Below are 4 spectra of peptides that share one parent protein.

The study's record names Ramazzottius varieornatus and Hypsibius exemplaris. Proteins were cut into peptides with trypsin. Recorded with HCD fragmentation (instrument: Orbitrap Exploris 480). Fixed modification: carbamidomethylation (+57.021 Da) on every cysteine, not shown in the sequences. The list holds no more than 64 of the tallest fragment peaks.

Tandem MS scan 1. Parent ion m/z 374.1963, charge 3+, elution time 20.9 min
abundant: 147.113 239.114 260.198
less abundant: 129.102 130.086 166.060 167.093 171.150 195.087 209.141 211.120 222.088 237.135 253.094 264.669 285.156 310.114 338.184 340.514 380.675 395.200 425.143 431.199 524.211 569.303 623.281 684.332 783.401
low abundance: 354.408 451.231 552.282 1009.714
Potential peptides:
1) THVVDGHDIK: 0.99
Peak annotations: y1 = 147.113, y2 = 260.198, y5 = 569.303, y5^2+ = 285.156, y6 = 684.332, y7 = 783.401, y9^3+ = 340.514, b2 = 239.114, b3 = 338.184, b5 = 552.282, b8^2+ = 431.199, y1-18 = 129.102, y1-17 = 130.086, a2 = 211.120, internal GH-28 = 167.093, internal GH = 195.087, internal HV-28 = 209.141, internal HV = 237.135, internal HD = 253.094, internal DGH = 310.114, internal DGHD = 425.143, internal HVVD = 451.231

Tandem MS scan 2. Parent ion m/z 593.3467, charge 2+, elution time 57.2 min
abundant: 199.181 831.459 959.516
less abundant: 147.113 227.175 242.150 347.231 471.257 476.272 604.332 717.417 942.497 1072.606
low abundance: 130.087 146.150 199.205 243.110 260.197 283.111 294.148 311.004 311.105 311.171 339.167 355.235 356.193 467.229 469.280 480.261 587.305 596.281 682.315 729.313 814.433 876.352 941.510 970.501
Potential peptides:
1) IIQNLQESIK: 0.99
Peak annotations: y1 = 147.113, y2 = 260.197, y3 = 347.231, y4 = 476.272, y5 = 604.332, y6 = 717.417, y7 = 831.459, y8 = 959.516, y8^2+ = 480.261, y9 = 1072.606, b2 = 227.175, b3 = 355.235, b4 = 469.280, y1-17 = 130.087, y5-17 = 587.305, y7-17 = 814.433, y8-18 = 941.510, y8-17 = 942.497, y8-18^2+ = 471.257, a2 = 199.181, internal IQ = 242.150, internal QN = 243.110, internal IQN = 356.193

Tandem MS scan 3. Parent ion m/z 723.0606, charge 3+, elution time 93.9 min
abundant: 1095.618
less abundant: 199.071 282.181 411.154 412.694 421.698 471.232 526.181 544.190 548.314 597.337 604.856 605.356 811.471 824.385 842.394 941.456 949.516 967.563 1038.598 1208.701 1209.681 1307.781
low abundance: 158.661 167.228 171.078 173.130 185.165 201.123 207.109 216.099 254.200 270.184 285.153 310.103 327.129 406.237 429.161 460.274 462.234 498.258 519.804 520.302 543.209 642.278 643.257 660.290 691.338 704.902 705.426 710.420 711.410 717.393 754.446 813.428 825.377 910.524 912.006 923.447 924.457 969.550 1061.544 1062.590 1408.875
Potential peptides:
1) QSETDVVTVIGAGVTLHEAIK: 0.99
Peak annotations: y4 = 460.274, y5 = 597.337, y6 = 710.420, y7 = 811.471, y7^2+ = 406.237, y8 = 910.524, y9 = 967.563, y10 = 1038.598, y10^2+ = 519.804, y11 = 1095.618, y11^2+ = 548.314, y12 = 1208.701, y12^2+ = 604.856, y13 = 1307.781, y14^2+ = 704.902, y15^2+ = 754.446, y18^2+ = 912.006, b2 = 216.099, b6 = 660.290, b2-17 = 199.071, b3-18 = 327.129, b4-17 = 429.161, b5-18 = 543.209, b5-17 = 544.190, b6-18 = 642.278, b6-17 = 643.257, b8-18 = 842.394, b9-18 = 941.456, parent-17^3+ = 717.393, internal VT-28 = 173.130, internal VT = 201.123, internal VIG = 270.184, y10^2+ iso1 = 520.302, y12^2+ iso1 = 605.356

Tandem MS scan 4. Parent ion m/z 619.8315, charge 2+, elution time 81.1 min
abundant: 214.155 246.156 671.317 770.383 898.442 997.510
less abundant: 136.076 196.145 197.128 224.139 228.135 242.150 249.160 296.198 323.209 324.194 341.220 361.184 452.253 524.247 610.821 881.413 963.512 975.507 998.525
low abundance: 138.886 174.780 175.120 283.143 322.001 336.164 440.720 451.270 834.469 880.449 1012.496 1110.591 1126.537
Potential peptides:
1) QLVQVFYDAR: 0.99
Peak annotations: y1 = 175.120, y2 = 246.156, y3 = 361.184, y4 = 524.247, y5 = 671.317, y5^2+ = 336.164, y6 = 770.383, y7 = 898.442, y8 = 997.510, y9 = 1110.591, b2 = 242.150, b3 = 341.220, y7-17 = 881.413, y7-18^2+ = 440.720, b2-18 = 224.139, b3-18 = 323.209, b3-17 = 324.194, b4-18 = 451.270, b4-17 = 452.253, a2 = 214.155, parent-18^2+ = 610.821, internal VQ = 228.135, Imm-Y = 136.076

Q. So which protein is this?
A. transketolase (BV898_06408, A0A1W0WWS3, Hypsibius exemplaris).

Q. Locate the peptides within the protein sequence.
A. THVVDGHDIK (217-226), QLVQVFYDAR (227-236), IIQNLQESIK (276-285), QSETDVVTVIGAGVTLHEAIK (506-526).

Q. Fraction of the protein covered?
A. 51 of 633 residues, which is 8%.